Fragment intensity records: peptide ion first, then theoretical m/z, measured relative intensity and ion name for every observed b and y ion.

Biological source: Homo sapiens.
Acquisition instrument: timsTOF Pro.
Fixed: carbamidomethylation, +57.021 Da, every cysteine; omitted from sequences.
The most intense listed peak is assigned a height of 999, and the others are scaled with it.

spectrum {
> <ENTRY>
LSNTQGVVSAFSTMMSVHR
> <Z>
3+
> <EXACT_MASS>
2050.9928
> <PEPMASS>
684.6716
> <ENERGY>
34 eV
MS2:
[312.178,161] (y2), [315.163,342] (y5^2),
[315.166,382] (b3), [380.683,241] (y6^2),
[411.246,148] (y3), [416.214,402] (b4),
[431.207,999] (y7^2), [474.723,677] (y8^2),
[498.278,557] (y4), [544.273,704] (b5),
[548.257,309] (y9^2), [583.776,537] (y10^2),
[601.294,248] (b6), [627.292,228] (y11^2),
[629.319,852] (y5), [676.826,329] (y12^2),
[700.362,449] (b7), [726.360,389] (y13^2),
[754.871,510] (y14^2), [760.359,557] (y6),
[799.431,174] (b8), [818.900,476] (y15^2),
[861.407,309] (y7), [869.424,161] (y16^2),
[886.463,442] (b9), [926.446,537] (y17^2),
[939.448,677] (b18^2), [948.439,442] (y8),
[957.500,67] (b10), [969.962,295] (y18^2),
[1095.507,134] (y9), [1104.568,74] (b11),
[1166.545,463] (y10), [1253.577,422] (y11),
[1352.645,148] (y12)
}

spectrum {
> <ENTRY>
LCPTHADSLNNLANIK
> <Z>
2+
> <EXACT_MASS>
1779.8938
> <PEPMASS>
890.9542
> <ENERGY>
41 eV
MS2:
[274.122,317] (b2), [374.240,268] (y3),
[445.277,487] (y4), [558.361,292] (y5),
[609.281,329] (b5), [672.404,585] (y6),
[680.318,999] (b6), [786.447,280] (y7),
[795.345,853] (b7), [986.563,487] (y9),
[995.461,244] (b9), [1101.590,317] (y10),
[1172.627,548] (y11), [1223.547,305] (b11)
}

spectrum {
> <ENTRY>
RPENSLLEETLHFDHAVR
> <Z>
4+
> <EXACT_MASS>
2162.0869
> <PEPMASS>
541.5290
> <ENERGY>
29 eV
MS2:
[254.161,295] (b2), [345.224,207] (y3),
[372.693,257] (y6^2), [383.204,355] (b3),
[441.222,284] (y7^2), [482.283,546] (y4),
[497.247,502] (b4), [497.764,475] (y8^2),
[548.288,273] (y9^2), [584.279,999] (b5),
[585.293,71] (b10^2), [597.310,371] (y5),
[612.810,464] (y10^2), [677.331,557] (y11^2),
[697.363,939] (b6), [710.365,120] (b12^2),
[733.873,475] (y12^2), [744.379,535] (y6),
[810.447,207] (b7), [881.438,442] (y7),
[939.489,136] (b8), [994.522,65] (y8),
[1095.569,279] (y9), [1224.612,65] (y10)
}

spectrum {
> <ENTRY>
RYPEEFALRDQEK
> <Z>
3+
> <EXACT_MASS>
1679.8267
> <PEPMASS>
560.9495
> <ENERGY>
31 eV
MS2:
[404.214,714] (y3), [411.693,428] (b6^2),
[430.235,380] (y7^2), [447.211,274] (b7^2),
[503.753,559] (b8^2), [503.769,571] (y8^2),
[546.267,131] (b4), [568.291,119] (y9^2),
[639.317,547] (b10^2), [675.310,654] (b5),
[675.342,642] (y5), [703.347,606] (b11^2),
[767.868,999] (b12^2), [788.426,297] (y6),
[822.378,559] (b6), [893.415,297] (b7),
[1006.532,274] (y8)
}

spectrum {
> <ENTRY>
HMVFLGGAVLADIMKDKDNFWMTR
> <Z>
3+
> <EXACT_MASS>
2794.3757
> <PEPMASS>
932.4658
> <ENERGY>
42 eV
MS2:
[269.107,489] (b2), [368.175,468] (b3),
[548.802,999] (b11^2), [593.286,436] (y4),
[606.316,872] (b12^2), [628.328,468] (b5),
[662.858,244] (b13^2), [670.824,223] (y10^2),
[736.345,340] (y11^2), [740.355,287] (y5),
[742.370,234] (b7), [813.408,617] (b8),
[849.939,117] (b16^2), [854.398,106] (y6),
[912.476,468] (b9), [942.461,404] (y15^2),
[971.500,765] (b18^2), [1084.535,213] (y19^2),
[1097.520,128] (y8), [1211.624,255] (b12),
[1214.611,584] (y21^2), [1264.145,765] (y22^2)
}

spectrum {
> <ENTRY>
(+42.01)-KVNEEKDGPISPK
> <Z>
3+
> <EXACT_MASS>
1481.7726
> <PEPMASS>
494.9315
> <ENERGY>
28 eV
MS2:
[271.171,306] (y5^2), [331.198,729] (y3),
[443.219,146] (b7^2), [444.282,335] (y4),
[471.730,860] (b8^2), [520.256,554] (b9^2),
[541.334,999] (y5), [576.798,591] (b10^2),
[668.841,547] (b12^2), [770.404,182] (b6),
[942.453,160] (b8)
}

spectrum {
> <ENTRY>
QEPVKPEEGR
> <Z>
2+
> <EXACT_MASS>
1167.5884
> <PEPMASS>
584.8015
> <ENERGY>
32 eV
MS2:
[232.140,66] (y2), [258.108,82] (b2),
[355.161,73] (b3), [361.183,57] (y3),
[454.230,112] (b4), [490.226,149] (y4),
[582.325,99] (b5), [587.278,999] (y5),
[715.373,303] (y6), [808.420,15] (b7),
[814.442,128] (y7), [911.495,377] (y8),
[1040.537,15] (y9)
}